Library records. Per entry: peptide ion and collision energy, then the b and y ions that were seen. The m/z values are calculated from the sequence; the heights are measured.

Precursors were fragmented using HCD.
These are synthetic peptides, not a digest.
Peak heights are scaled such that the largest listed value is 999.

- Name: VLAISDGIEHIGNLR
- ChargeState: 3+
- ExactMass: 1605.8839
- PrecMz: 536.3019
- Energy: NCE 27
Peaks
213.160 -> I=200 "b2"
284.197 -> I=80 "b3"
459.267 -> I=40 "y4"
504.783 -> I=70 "y9²⁺"
562.296 -> I=40 "y10²⁺"
572.352 -> I=20 "y5"
605.812 -> I=340 "y11²⁺"
662.354 -> I=240 "y12²⁺"
697.873 -> I=999 "y13²⁺"
709.410 -> I=40 "y6"
754.415 -> I=120 "y14²⁺"
838.453 -> I=40 "y7"
1008.559 -> I=10 "y9"
1210.617 -> I=20 "y11"

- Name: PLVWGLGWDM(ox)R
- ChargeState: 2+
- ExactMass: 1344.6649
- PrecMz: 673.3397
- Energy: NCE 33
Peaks
175.119 -> I=40 "y1"
211.144 -> I=999 "b2"
310.213 -> I=360 "b3"
322.154 -> I=200 "y2"
437.181 -> I=30 "y3"
496.292 -> I=40 "b4"
518.737 -> I=30 "y8²⁺"
553.313 -> I=60 "b5"
623.261 -> I=30 "y4"
666.397 -> I=30 "b6"
680.282 -> I=160 "y5"
793.366 -> I=60 "y6"
850.388 -> I=310 "y7"
1024.525 -> I=10 "b9"
1036.467 -> I=350 "y8"
1135.535 -> I=170 "y9"
1248.619 -> I=30 "y10"

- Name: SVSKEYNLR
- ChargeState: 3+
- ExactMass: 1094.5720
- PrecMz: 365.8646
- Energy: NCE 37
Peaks
175.119 -> I=430 "y1"
187.108 -> I=90 "b2"
288.203 -> I=170 "y2"
402.246 -> I=180 "y3"
411.727 -> I=50 "y6²⁺"
455.243 -> I=10 "y7²⁺"
565.309 -> I=669 "y4"
694.352 -> I=999 "y5"
822.447 -> I=40 "y6"
909.479 -> I=40 "y7"

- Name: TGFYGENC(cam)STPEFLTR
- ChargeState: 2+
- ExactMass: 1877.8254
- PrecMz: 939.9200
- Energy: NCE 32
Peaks
159.076 -> I=100 "b2"
175.119 -> I=160 "y1"
276.167 -> I=160 "y2"
306.145 -> I=410 "b3"
389.251 -> I=150 "y3"
469.208 -> I=30 "b4"
526.230 -> I=30 "b5"
536.319 -> I=270 "y4"
655.272 -> I=50 "b6"
665.362 -> I=40 "y5"
762.414 -> I=999 "y6"
769.315 -> I=20 "b7"
787.351 -> I=20 "y13²⁺"
863.462 -> I=310 "y7"
929.346 -> I=10 "b8"
950.494 -> I=430 "y8"
1016.378 -> I=10 "b9"
1110.525 -> I=400 "y9"
1224.568 -> I=420 "y10"
1353.610 -> I=150 "y11"
1410.632 -> I=569 "y12"
1573.695 -> I=130 "y13"

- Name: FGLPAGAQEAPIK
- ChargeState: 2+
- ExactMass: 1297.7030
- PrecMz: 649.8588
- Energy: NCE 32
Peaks
147.113 -> I=80 "y1"
205.097 -> I=210 "b2"
260.197 -> I=20 "y2"
318.181 -> I=50 "b3"
357.250 -> I=170 "y3"
428.287 -> I=110 "y4"
486.271 -> I=10 "b5"
491.272 -> I=999 "y10²⁺"
547.814 -> I=40 "y11²⁺"
557.329 -> I=60 "y5"
685.388 -> I=70 "y6"
756.425 -> I=50 "y7"
813.446 -> I=380 "y8"
884.484 -> I=300 "y9"
981.536 -> I=639 "y10"
1151.642 -> I=30 "y12"

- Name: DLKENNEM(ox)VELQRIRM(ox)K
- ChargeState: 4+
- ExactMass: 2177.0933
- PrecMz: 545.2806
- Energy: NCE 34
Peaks
147.113 -> I=260 "y1"
229.118 -> I=230 "b2"
357.213 -> I=30 "b3"
357.674 -> I=50 "b6²⁺"
480.792 -> I=210 "y7²⁺"
486.256 -> I=100 "b4"
545.313 -> I=999 "y8²⁺"
594.848 -> I=879 "y9²⁺"
600.299 -> I=180 "b5"
650.668 -> I=120 "y15³⁺"
668.365 -> I=420 "y10²⁺"
714.342 -> I=200 "b6"
732.887 -> I=110 "y11²⁺"
843.384 -> I=50 "b7"

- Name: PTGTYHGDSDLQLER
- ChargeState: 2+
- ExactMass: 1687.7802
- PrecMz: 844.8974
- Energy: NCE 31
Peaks
175.119 -> I=240 "y1"
199.108 -> I=100 "b2"
256.129 -> I=70 "b3"
304.162 -> I=50 "y2"
357.177 -> I=170 "b4"
417.246 -> I=80 "y3"
520.240 -> I=110 "b5"
545.304 -> I=60 "y4"
585.281 -> I=490 "y10²⁺"
636.778 -> I=30 "b12²⁺"
657.299 -> I=250 "b6"
658.388 -> I=390 "y5"
666.813 -> I=140 "y11²⁺"
714.321 -> I=50 "b7"
717.336 -> I=90 "y12²⁺"
745.847 -> I=390 "y13²⁺"
773.415 -> I=50 "y6"
796.371 -> I=390 "y14²⁺"
829.348 -> I=90 "b8"
860.447 -> I=340 "y7"
916.380 -> I=20 "b9"
975.474 -> I=150 "y8"
1031.406 -> I=110 "b10"
1032.496 -> I=999 "y9"
1144.491 -> I=30 "b11"
1169.555 -> I=649 "y10"
1272.549 -> I=40 "b12"
1332.618 -> I=170 "y11"
1385.633 -> I=20 "b13"
1433.666 -> I=20 "y12"
1490.687 -> I=50 "y13"
1514.676 -> I=30 "b14"
1591.735 -> I=20 "y14"

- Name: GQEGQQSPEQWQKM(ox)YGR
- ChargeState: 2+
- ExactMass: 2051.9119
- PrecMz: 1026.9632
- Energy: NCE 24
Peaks
232.140 -> I=143 "y2"
542.239 -> I=285 "y4"
628.269 -> I=285 "b6"
670.334 -> I=143 "y5"
715.301 -> I=428 "b7"
777.362 -> I=285 "y12²⁺"
798.393 -> I=285 "y6"
841.391 -> I=143 "y13²⁺"
869.902 -> I=999 "y14²⁺"
934.423 -> I=714 "y15²⁺"
984.472 -> I=285 "y7"
1069.454 -> I=143 "b10"
1112.531 -> I=285 "y8"
1338.626 -> I=999 "y10"
1425.658 -> I=714 "y11"

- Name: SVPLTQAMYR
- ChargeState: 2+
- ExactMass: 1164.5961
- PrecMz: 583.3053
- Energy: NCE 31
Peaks
175.119 -> I=50 "y1"
187.108 -> I=110 "b2"
284.160 -> I=20 "b3"
338.182 -> I=40 "y2"
385.187 -> I=20 "y6²⁺"
469.223 -> I=70 "y3"
490.255 -> I=999 "y8²⁺"
540.260 -> I=170 "y4"
668.318 -> I=210 "y5"
769.366 -> I=859 "y6"
882.450 -> I=240 "y7"
979.503 -> I=490 "y8"